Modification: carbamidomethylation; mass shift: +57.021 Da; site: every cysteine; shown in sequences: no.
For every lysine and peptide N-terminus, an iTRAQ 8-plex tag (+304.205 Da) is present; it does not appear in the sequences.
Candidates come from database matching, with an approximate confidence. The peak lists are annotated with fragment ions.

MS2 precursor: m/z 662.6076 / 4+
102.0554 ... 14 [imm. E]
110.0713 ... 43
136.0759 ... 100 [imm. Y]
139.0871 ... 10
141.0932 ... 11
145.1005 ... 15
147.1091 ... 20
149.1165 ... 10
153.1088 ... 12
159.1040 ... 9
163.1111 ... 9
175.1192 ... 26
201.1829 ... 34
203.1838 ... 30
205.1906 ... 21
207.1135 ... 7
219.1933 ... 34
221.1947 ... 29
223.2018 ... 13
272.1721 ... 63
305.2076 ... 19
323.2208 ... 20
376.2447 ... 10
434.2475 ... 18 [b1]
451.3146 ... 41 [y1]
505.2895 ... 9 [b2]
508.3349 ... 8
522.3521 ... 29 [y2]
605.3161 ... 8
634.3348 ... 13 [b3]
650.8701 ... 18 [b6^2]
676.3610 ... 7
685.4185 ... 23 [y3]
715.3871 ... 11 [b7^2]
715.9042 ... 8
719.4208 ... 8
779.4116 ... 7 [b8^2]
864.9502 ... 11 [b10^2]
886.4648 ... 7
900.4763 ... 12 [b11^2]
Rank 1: EAESFKEQGNAYYAK (confidence 99%)
Modifications: only the fixed ones | Formula: C98[13C]21H183N28[15N]3O36 | Calculated mass: 2646.4058 Da | Matched intensity: 38% | Neutral mass: 2646.401 Da

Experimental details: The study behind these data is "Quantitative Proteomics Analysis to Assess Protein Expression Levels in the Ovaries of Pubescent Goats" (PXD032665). Source species: Capra hircus. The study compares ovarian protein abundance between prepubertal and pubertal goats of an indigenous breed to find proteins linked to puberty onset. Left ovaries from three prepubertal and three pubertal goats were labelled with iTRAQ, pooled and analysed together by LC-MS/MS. Recorded for this sample: strain: Anhui white goat; material: ovary; itraq mix: prepubertal and pubertal ovaries. Cleaved with trypsin. The mass spectrometer was Q Exactive HF.